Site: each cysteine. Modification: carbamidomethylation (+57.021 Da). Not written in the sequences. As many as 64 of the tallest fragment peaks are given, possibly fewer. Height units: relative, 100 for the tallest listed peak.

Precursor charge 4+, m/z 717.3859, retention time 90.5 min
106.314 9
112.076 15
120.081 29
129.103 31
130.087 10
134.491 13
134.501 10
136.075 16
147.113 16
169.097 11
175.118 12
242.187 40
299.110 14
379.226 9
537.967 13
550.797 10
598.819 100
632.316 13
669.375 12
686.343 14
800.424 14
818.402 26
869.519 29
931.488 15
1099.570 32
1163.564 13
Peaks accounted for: 147.113 (y1 +K), 632.316 (y6), 818.402 (y7 +W), 931.488 (y8 +L), 1099.570 (y10 +PA), 598.819 (y11^2 +P), 242.187 (b2 +KI), 869.519 (b8), 800.424 (b15^2), 129.103 (y1-H2O), 130.087 (y1-NH3), 169.097 (int(AP))
Match: KINELTGIKESDTGLAPPALWDLAADK (prob. 0.90)
PTMs: none
Molecular formula: C128H208N32O42
Monoisotopic mass: 2865.5124 Da
Bond coverage: 9 of 26
Residues the ladder does not order: K1-I2, N3-I8, K9-L15, P18-A19, D22-D26

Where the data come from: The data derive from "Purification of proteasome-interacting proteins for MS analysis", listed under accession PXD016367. Sample: Homo sapiens. The study screens for proteins that interact with the proteasome in human HCT116 cells. Cells with an endogenous PSMD6-EGFP-3xFLAG knock-in and untagged wild-type cells were formaldehyde cross-linked, and proteasome complexes were affinity-purified with anti-FLAG beads for LC-MS/MS, with wild type as the background control. Formaldehyde cross-linking, lysis with bortezomib, anti-FLAG agarose pull-down, 3xFLAG peptide elution, decrosslinking in LDS buffer, short SDS-PAGE, in-gel trypsin digestion, LC-MS/MS on Q Exactive. The sample: strain: HCT116; material: cells; genotype: PSMD6-EGFP-3xFLAG knock-in (homozygous); treatment: formaldehyde cross-linking 0.2%; extract: anti-FLAG pull-down, FLAG peptide elution. The sample was digested using trypsin. Precursors were fragmented using HCD; instrument: Q Exactive.